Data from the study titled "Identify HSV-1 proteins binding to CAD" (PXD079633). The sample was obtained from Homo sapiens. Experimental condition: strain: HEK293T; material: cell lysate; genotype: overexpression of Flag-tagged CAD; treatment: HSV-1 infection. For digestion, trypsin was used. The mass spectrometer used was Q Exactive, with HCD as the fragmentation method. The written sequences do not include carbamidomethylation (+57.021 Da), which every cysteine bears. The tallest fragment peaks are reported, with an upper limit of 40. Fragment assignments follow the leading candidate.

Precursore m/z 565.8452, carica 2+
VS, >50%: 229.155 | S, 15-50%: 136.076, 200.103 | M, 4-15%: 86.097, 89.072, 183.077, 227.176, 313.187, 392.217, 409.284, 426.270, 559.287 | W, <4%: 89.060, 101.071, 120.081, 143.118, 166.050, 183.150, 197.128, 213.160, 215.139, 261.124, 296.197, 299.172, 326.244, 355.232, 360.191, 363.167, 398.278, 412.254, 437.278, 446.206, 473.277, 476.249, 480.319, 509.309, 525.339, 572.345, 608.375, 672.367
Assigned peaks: 86.097 L/I immonium; 101.071 Q immonium; 136.076 Y immonium; 183.077 b2-NH3; 197.128 int(LT-H2O); 200.103 b2; 213.160 int(LV); 215.139 int(LT); 227.176 int(IL); 229.155 y2; 261.124 int(YP); 313.187 b3; 326.244 int(ILV); 355.232 int(QIL); 392.217 y3; 398.278 a4; 426.270 b4; 525.339 b5
Matches: {"AQILVLTYPL": "99%"}
Molecular formula: C55H91N11O14
Calculated monoisotopic mass: 1129.6747 Da
Mass error: +1.0 ppm
Backbone bonds with an ion: 6 of 9
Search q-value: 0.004
Protein: Multifunctional protein CAD (CAD, P27708)
Taxon: Homo sapiens
Neutral mass: 1129.676 Da